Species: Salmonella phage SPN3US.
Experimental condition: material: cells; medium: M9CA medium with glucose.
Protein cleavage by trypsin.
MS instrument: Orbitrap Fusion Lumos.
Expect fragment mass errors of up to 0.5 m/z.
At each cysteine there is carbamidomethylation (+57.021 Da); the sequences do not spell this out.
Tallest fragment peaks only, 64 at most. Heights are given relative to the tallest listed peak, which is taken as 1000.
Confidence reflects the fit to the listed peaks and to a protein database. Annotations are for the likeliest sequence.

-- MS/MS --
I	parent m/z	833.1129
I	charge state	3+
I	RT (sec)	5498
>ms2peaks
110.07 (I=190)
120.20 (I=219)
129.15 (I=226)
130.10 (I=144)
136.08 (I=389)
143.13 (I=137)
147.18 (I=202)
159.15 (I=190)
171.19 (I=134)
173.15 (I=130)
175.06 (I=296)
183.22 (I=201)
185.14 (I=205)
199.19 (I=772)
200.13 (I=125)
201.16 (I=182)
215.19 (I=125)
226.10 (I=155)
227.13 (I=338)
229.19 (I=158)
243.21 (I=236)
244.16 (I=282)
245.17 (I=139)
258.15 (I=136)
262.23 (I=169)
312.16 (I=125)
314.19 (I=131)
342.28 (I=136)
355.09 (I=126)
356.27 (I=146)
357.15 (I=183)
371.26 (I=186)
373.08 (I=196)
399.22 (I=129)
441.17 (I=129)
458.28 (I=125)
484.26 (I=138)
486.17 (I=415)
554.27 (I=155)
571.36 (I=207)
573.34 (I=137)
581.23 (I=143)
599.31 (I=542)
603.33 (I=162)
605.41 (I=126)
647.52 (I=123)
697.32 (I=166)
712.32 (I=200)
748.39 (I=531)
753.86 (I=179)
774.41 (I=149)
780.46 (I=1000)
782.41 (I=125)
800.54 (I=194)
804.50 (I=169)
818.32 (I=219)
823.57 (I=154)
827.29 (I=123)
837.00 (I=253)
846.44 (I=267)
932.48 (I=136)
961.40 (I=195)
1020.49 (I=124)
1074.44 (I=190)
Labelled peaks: y1+ +R (175.06), y5+ (603.33), y7+ +KD (846.44), y8+ +N[+0.9840] (961.40), y9+ +I (1074.44), y14++ (780.46), y15++ +I (837.00), b2+ +II (227.13), b4+ +DG (399.22), b6+ +AE (599.31), b6-H2O+ (581.23), a2+ (199.19), a3+ (314.19), b7+ or b14++ (712.32), p-H2O+++ (827.29)
Putative IDs:
* IIDGAELLIPM[+15.9949]AGLIN[+0.9840]KDDELAR | high
Modified residues: oxidation on M11 and deamidation on N16
Mass error: +0.9 ppm
Precursor neutral mass: 2496.317 Da
Stretches of unproven order: D3-G4, A5-E6, P10-L14, K17-D18, D19-A22